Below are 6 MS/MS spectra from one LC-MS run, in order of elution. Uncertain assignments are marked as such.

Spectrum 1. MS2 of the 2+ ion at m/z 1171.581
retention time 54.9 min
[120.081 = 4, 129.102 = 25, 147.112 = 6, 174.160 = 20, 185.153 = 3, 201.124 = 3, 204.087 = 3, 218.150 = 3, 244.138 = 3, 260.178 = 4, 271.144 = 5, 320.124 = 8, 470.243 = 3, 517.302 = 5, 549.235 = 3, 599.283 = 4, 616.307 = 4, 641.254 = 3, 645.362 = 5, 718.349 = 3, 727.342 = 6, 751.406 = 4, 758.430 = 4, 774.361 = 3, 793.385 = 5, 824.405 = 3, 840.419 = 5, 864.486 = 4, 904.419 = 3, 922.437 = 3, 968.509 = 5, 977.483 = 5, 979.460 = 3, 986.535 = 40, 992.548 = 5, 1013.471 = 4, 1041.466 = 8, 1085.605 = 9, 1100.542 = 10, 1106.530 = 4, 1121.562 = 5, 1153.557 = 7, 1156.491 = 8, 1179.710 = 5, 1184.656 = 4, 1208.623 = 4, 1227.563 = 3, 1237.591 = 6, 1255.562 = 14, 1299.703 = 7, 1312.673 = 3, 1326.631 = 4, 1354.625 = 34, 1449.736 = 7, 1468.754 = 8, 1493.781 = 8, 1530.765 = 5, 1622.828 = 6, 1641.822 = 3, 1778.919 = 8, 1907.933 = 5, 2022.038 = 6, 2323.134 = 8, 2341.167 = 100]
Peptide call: GFDIEGVEGHDVVPMLQEQIK via the M+2 peak (0.99)
Chemical formula: C103H162N26O34S
Calculated monoisotopic mass: 2339.1467 Da
Bond coverage: 14 of 20
Ion assignments:
[120.081 = 4 (immonium F), 129.102 = 25 (y1-H2O), 147.112 = 6 (y1), 174.160 = 20 (unknown), 185.153 = 3 (unknown), 201.124 = 3 (unknown), 204.087 = 3 (unknown), 218.150 = 3 (unknown), 244.138 = 3 (unknown), 260.178 = 4 (unknown), 271.144 = 5 (unknown), 320.124 = 8 (b3), 470.243 = 3 (int(PMLQ)), 517.302 = 5 (y4), 549.235 = 3 (unknown), 599.283 = 4 (int(PMLQE)), 616.307 = 4 (unknown), 641.254 = 3 (unknown), 645.362 = 5 (y5), 718.349 = 3 (b7), 727.342 = 6 (int(PMLQEQ)), 751.406 = 4 (unknown), 758.430 = 4 (y6), 774.361 = 3 (unknown), 793.385 = 5 (unknown), 824.405 = 3 (unknown), 840.419 = 5 (unknown), 864.486 = 4 (unknown), 904.419 = 3 (b9), 922.437 = 3 (unknown), 968.509 = 5 (y8-H2O), 977.483 = 5 (unknown), 979.460 = 3 (unknown), 986.535 = 40 (y8), 992.548 = 5 (unknown), 1013.471 = 4 (a10), 1041.466 = 8 (b10), 1085.605 = 9 (y9), 1100.542 = 10 (unknown), 1106.530 = 4 (unknown), 1121.562 = 5 (unknown), 1153.557 = 7 (unknown), 1156.491 = 8 (b11), 1179.710 = 5 (unknown), 1184.656 = 4 (y10), 1208.623 = 4 (unknown), 1227.563 = 3 (a12), 1237.591 = 6 (unknown), 1255.562 = 14 (b12), 1299.703 = 7 (y11), 1312.673 = 3 (unknown), 1326.631 = 4 (a13), 1354.625 = 34 (b13), 1449.736 = 7 (unknown), 1468.754 = 8 (unknown), 1493.781 = 8 (y13), 1530.765 = 5 (unknown), 1622.828 = 6 (y14), 1641.822 = 3 (unknown), 1778.919 = 8 (y16), 1907.933 = 5 (y17), 2022.038 = 6 (unknown), 2323.134 = 8 (unknown), 2341.167 = 100 (unknown)]

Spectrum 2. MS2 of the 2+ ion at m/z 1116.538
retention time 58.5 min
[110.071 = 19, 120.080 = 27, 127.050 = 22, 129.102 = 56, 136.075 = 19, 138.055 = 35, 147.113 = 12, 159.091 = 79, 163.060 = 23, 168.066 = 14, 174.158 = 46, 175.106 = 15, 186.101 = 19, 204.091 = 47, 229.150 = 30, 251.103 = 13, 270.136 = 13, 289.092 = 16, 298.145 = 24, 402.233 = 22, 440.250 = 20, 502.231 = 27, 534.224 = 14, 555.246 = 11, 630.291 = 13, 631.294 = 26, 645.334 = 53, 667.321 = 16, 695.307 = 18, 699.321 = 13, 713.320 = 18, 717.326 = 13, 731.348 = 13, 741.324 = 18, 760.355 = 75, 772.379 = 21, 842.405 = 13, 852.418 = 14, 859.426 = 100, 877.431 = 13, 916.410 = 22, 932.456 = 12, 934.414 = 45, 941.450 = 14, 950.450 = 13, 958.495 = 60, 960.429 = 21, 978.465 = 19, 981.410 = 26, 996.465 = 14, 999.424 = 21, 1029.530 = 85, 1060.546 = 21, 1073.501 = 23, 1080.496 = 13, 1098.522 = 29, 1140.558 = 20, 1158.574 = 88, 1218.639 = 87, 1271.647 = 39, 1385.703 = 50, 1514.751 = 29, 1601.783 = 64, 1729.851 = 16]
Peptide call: DSLWQSENLEAVVDQDVQR via the M+1 peak (0.99)
Chemical formula: C94H147N27O36
Calculated monoisotopic mass: 2230.0502 Da
Bond coverage: 11 of 18
Ion assignments:
[110.071 = 19 (unknown), 120.080 = 27 (unknown), 127.050 = 22 (unknown), 129.102 = 56 (unknown), 136.075 = 19 (unknown), 138.055 = 35 (unknown), 147.113 = 12 (unknown), 159.091 = 79 (immonium W), 163.060 = 23 (unknown), 168.066 = 14 (unknown), 174.158 = 46 (unknown), 175.106 = 15 (unknown), 186.101 = 19 (unknown), 204.091 = 47 (unknown), 229.150 = 30 (unknown), 251.103 = 13 (unknown), 270.136 = 13 (unknown), 289.092 = 16 (unknown), 298.145 = 24 (b3-H2O), 402.233 = 22 (unknown), 440.250 = 20 (unknown), 502.231 = 27 (b4), 534.224 = 14 (unknown), 555.246 = 11 (unknown), 630.291 = 13 (b5), 631.294 = 26 (b5 M+1), 645.334 = 53 (y5), 667.321 = 16 (unknown), 695.307 = 18 (unknown), 699.321 = 13 (b6-H2O), 713.320 = 18 (unknown), 717.326 = 13 (b6), 731.348 = 13 (unknown), 741.324 = 18 (unknown), 760.355 = 75 (y6), 772.379 = 21 (unknown), 842.405 = 13 (y7-NH3), 852.418 = 14 (unknown), 859.426 = 100 (y7), 877.431 = 13 (unknown), 916.410 = 22 (unknown), 932.456 = 12 (unknown), 934.414 = 45 (unknown), 941.450 = 14 (unknown), 950.450 = 13 (unknown), 958.495 = 60 (y8), 960.429 = 21 (unknown), 978.465 = 19 (unknown), 981.410 = 26 (unknown), 996.465 = 14 (unknown), 999.424 = 21 (unknown), 1029.530 = 85 (y9), 1060.546 = 21 (unknown), 1073.501 = 23 (b9), 1080.496 = 13 (unknown), 1098.522 = 29 (unknown), 1140.558 = 20 (y10-H2O), 1158.574 = 88 (y10), 1218.639 = 87 (unknown), 1271.647 = 39 (y11), 1385.703 = 50 (y12), 1514.751 = 29 (y13), 1601.783 = 64 (y14), 1729.851 = 16 (y15)]

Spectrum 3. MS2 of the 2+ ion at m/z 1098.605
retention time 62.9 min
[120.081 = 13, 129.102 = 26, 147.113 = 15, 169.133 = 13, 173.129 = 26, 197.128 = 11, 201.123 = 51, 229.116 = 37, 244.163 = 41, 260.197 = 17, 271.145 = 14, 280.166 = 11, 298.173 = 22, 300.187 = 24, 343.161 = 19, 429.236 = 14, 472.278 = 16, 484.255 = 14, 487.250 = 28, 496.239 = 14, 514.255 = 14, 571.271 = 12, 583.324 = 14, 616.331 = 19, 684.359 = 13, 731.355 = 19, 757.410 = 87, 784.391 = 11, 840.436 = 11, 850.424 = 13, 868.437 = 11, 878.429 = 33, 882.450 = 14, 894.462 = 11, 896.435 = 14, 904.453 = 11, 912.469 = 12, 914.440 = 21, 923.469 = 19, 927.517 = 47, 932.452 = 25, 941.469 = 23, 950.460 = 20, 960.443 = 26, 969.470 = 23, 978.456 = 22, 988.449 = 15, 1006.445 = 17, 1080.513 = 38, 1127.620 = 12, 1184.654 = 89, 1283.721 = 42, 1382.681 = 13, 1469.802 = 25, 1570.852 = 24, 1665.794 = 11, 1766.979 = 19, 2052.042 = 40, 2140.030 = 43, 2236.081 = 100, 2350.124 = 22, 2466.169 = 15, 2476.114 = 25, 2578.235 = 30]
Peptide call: TVVEPVTWVGTVGIPTDSIPK via the M+1 peak (0.99)
Chemical formula: C101H163N23O31
Calculated monoisotopic mass: 2194.1885 Da
Bond coverage: 12 of 20
Ion assignments:
[120.081 = 13 (unknown), 129.102 = 26 (y1-H2O), 147.113 = 15 (y1), 169.133 = 13 (unknown), 173.129 = 26 (a2), 197.128 = 11 (unknown), 201.123 = 51 (b2), 229.116 = 37 (unknown), 244.163 = 41 (y2), 260.197 = 17 (unknown), 271.145 = 14 (unknown), 280.166 = 11 (unknown), 298.173 = 22 (unknown), 300.187 = 24 (b3), 343.161 = 19 (unknown), 429.236 = 14 (b4), 472.278 = 16 (unknown), 484.255 = 14 (int(PVTW)), 487.250 = 28 (unknown), 496.239 = 14 (unknown), 514.255 = 14 (int(PTDSI)), 571.271 = 12 (unknown), 583.324 = 14 (int(PVTWV)), 616.331 = 19 (unknown), 684.359 = 13 (unknown), 731.355 = 19 (unknown), 757.410 = 87 (y7), 784.391 = 11 (unknown), 840.436 = 11 (unknown), 850.424 = 13 (unknown), 868.437 = 11 (unknown), 878.429 = 33 (unknown), 882.450 = 14 (unknown), 894.462 = 11 (b8-H2O), 896.435 = 14 (unknown), 904.453 = 11 (unknown), 912.469 = 12 (b8), 914.440 = 21 (unknown), 923.469 = 19 (unknown), 927.517 = 47 (y9), 932.452 = 25 (unknown), 941.469 = 23 (unknown), 950.460 = 20 (unknown), 960.443 = 26 (unknown), 969.470 = 23 (unknown), 978.456 = 22 (unknown), 988.449 = 15 (unknown), 1006.445 = 17 (unknown), 1080.513 = 38 (unknown), 1127.620 = 12 (y11), 1184.654 = 89 (y12), 1283.721 = 42 (y13), 1382.681 = 13 (unknown), 1469.802 = 25 (y14), 1570.852 = 24 (y15), 1665.794 = 11 (unknown), 1766.979 = 19 (y17), 2052.042 = 40 (unknown), 2140.030 = 43 (unknown), 2236.081 = 100 (unknown), 2350.124 = 22 (unknown), 2466.169 = 15 (unknown), 2476.114 = 25 (unknown), 2578.235 = 30 (unknown)]

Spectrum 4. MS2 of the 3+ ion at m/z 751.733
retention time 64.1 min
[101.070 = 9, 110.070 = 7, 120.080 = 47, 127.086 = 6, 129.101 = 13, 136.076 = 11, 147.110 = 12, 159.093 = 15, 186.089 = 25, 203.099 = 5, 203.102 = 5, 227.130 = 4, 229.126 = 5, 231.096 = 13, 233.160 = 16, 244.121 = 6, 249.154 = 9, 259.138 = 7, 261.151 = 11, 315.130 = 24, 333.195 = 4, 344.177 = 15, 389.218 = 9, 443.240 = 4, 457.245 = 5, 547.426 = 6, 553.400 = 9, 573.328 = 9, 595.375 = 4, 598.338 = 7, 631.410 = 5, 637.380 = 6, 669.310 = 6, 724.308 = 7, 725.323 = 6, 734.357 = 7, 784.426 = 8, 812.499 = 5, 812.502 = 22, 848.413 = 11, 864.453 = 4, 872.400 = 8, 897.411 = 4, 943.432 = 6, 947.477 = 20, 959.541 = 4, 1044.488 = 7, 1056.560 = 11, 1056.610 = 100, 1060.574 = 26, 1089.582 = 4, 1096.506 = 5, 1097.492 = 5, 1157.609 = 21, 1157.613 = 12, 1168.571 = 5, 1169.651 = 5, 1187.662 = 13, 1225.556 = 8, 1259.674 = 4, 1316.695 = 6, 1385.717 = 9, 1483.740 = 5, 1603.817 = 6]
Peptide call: FLQFIAFTDLPEEKPITDK via the M+1 peak (0.80)
Ion assignments:
[101.070 = 9 (immonium Q), 110.070 = 7 (unknown), 120.080 = 47 (immonium F), 127.086 = 6 (unknown), 129.101 = 13 (unknown), 136.076 = 11 (unknown), 147.110 = 12 (y1), 159.093 = 15 (unknown), 186.089 = 25 (unknown), 203.099 = 5 (unknown), 203.102 = 5 (unknown), 227.130 = 4 (unknown), 229.126 = 5 (unknown), 231.096 = 13 (unknown), 233.160 = 16 (a2), 244.121 = 6 (unknown), 249.154 = 9 (unknown), 259.138 = 7 (unknown), 261.151 = 11 (unknown), 315.130 = 24 (unknown), 333.195 = 4 (unknown), 344.177 = 15 (unknown), 389.218 = 9 (b3), 443.240 = 4 (unknown), 457.245 = 5 (unknown), 547.426 = 6 (unknown), 553.400 = 9 (unknown), 573.328 = 9 (y5), 595.375 = 4 (unknown), 598.338 = 7 (unknown), 631.410 = 5 (unknown), 637.380 = 6 (unknown), 669.310 = 6 (unknown), 724.308 = 7 (unknown), 725.323 = 6 (unknown), 734.357 = 7 (unknown), 784.426 = 8 (unknown), 812.499 = 5 (unknown), 812.502 = 22 (unknown), 848.413 = 11 (unknown), 864.453 = 4 (unknown), 872.400 = 8 (unknown), 897.411 = 4 (unknown), 943.432 = 6 (unknown), 947.477 = 20 (unknown), 959.541 = 4 (unknown), 1044.488 = 7 (unknown), 1056.560 = 11 (y9), 1056.610 = 100 (unknown), 1060.574 = 26 (unknown), 1089.582 = 4 (unknown), 1096.506 = 5 (unknown), 1097.492 = 5 (unknown), 1157.609 = 21 (unknown), 1157.613 = 12 (unknown), 1168.571 = 5 (unknown), 1169.651 = 5 (y10), 1187.662 = 13 (unknown), 1225.556 = 8 (unknown), 1259.674 = 4 (unknown), 1316.695 = 6 (unknown), 1385.717 = 9 (y12), 1483.740 = 5 (unknown), 1603.817 = 6 (y14)]

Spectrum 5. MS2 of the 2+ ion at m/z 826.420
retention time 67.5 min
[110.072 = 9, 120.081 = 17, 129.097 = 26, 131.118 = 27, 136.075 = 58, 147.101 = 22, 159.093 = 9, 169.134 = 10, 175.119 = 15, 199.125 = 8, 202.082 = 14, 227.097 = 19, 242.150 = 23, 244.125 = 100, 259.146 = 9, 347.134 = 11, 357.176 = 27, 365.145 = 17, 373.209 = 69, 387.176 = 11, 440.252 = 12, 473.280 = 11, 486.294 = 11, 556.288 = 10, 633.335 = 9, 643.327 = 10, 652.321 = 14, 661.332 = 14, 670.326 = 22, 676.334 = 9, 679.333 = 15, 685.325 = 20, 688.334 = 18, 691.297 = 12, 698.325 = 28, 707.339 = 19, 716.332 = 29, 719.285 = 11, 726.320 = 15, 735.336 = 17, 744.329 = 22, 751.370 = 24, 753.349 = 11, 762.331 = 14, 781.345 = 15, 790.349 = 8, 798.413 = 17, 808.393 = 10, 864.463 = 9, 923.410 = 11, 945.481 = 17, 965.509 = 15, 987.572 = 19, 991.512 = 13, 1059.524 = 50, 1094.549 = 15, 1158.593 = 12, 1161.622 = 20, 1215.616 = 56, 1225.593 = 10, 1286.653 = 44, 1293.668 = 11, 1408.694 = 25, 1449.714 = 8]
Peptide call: ISTGVSAIDTM(ox)NSIAR (0.45)
Ion assignments:
[110.072 = 9 (unknown), 120.081 = 17 (unknown), 129.097 = 26 (unknown), 131.118 = 27 (unknown), 136.075 = 58 (unknown), 147.101 = 22 (unknown), 159.093 = 9 (unknown), 169.134 = 10 (unknown), 175.119 = 15 (y1), 199.125 = 8 (unknown), 202.082 = 14 (unknown), 227.097 = 19 (unknown), 242.150 = 23 (unknown), 244.125 = 100 (unknown), 259.146 = 9 (unknown), 347.134 = 11 (unknown), 357.176 = 27 (unknown), 365.145 = 17 (unknown), 373.209 = 69 (unknown), 387.176 = 11 (unknown), 440.252 = 12 (b5-H2O), 473.280 = 11 (unknown), 486.294 = 11 (unknown), 556.288 = 10 (unknown), 633.335 = 9 (unknown), 643.327 = 10 (unknown), 652.321 = 14 (unknown), 661.332 = 14 (unknown), 670.326 = 22 (unknown), 676.334 = 9 (unknown), 679.333 = 15 (unknown), 685.325 = 20 (unknown), 688.334 = 18 (unknown), 691.297 = 12 (unknown), 698.325 = 28 (unknown), 707.339 = 19 (y6), 716.332 = 29 (unknown), 719.285 = 11 (unknown), 726.320 = 15 (unknown), 735.336 = 17 (unknown), 744.329 = 22 (unknown), 751.370 = 24 (unknown), 753.349 = 11 (unknown), 762.331 = 14 (unknown), 781.345 = 15 (unknown), 790.349 = 8 (unknown), 798.413 = 17 (unknown), 808.393 = 10 (y7), 864.463 = 9 (unknown), 923.410 = 11 (y8), 945.481 = 17 (b10), 965.509 = 15 (unknown), 987.572 = 19 (unknown), 991.512 = 13 (unknown), 1059.524 = 50 (unknown), 1094.549 = 15 (unknown), 1158.593 = 12 (unknown), 1161.622 = 20 (unknown), 1215.616 = 56 (unknown), 1225.593 = 10 (unknown), 1286.653 = 44 (y13-CH4SO), 1293.668 = 11 (y12), 1408.694 = 25 (unknown), 1449.714 = 8 (unknown)]

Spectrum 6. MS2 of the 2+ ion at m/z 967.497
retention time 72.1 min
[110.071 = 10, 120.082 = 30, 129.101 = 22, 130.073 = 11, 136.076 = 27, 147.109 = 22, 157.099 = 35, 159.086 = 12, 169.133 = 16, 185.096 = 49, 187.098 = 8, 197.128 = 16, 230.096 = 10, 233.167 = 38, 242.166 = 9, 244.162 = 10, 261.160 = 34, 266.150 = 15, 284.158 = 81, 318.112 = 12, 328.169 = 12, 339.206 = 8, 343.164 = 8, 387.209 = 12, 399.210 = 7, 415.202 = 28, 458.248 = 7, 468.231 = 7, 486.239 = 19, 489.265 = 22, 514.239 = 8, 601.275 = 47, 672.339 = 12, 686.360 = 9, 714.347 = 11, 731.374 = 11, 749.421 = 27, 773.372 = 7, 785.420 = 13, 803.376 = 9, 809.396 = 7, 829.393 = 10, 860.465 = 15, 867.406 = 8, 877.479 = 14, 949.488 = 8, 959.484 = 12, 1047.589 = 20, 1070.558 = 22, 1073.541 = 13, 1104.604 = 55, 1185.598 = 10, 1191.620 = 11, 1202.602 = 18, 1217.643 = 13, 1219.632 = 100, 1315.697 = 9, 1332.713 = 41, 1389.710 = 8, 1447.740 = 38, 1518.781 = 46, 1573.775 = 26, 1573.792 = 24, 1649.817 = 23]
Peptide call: SPVMADLN(deam)GGLQFLNDLK via the M+1 peak (0.90)
Chemical formula: C85H137N21O28S
Calculated monoisotopic mass: 1931.9663 Da
Bond coverage: 11 of 17
Ion assignments:
[110.071 = 10 (unknown), 120.082 = 30 (immonium F), 129.101 = 22 (y1-H2O), 130.073 = 11 (unknown), 136.076 = 27 (unknown), 147.109 = 22 (unknown), 157.099 = 35 (a2), 159.086 = 12 (unknown), 169.133 = 16 (int(PV-CO)), 185.096 = 49 (b2), 187.098 = 8 (unknown), 197.128 = 16 (int(PV)), 230.096 = 10 (unknown), 233.167 = 38 (int(FL-CO)), 242.166 = 9 (unknown), 244.162 = 10 (unknown), 261.160 = 34 (int(FL)), 266.150 = 15 (b3-H2O), 284.158 = 81 (b3), 318.112 = 12 (int(MAD)), 328.169 = 12 (int(PVM)), 339.206 = 8 (unknown), 343.164 = 8 (int(LND)), 387.209 = 12 (a4), 399.210 = 7 (unknown), 415.202 = 28 (b4), 458.248 = 7 (unknown), 468.231 = 7 (b5-H2O), 486.239 = 19 (b5), 489.265 = 22 (y4), 514.239 = 8 (unknown), 601.275 = 47 (b6), 672.339 = 12 (unknown), 686.360 = 9 (unknown), 714.347 = 11 (b7), 731.374 = 11 (unknown), 749.421 = 27 (y6), 773.372 = 7 (unknown), 785.420 = 13 (unknown), 803.376 = 9 (unknown), 809.396 = 7 (unknown), 829.393 = 10 (unknown), 860.465 = 15 (y7-NH3), 867.406 = 8 (unknown), 877.479 = 14 (y7), 949.488 = 8 (unknown), 959.484 = 12 (unknown), 1047.589 = 20 (y9), 1070.558 = 22 (unknown), 1073.541 = 13 (unknown), 1104.604 = 55 (y10), 1185.598 = 10 (unknown), 1191.620 = 11 (unknown), 1202.602 = 18 (y11-NH3), 1217.643 = 13 (unknown), 1219.632 = 100 (y11), 1315.697 = 9 (y12-NH3), 1332.713 = 41 (y12), 1389.710 = 8 (unknown), 1447.740 = 38 (y13), 1518.781 = 46 (y14), 1573.775 = 26 (unknown), 1573.792 = 24 (unknown), 1649.817 = 23 (y15)]

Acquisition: Digest: trypsin.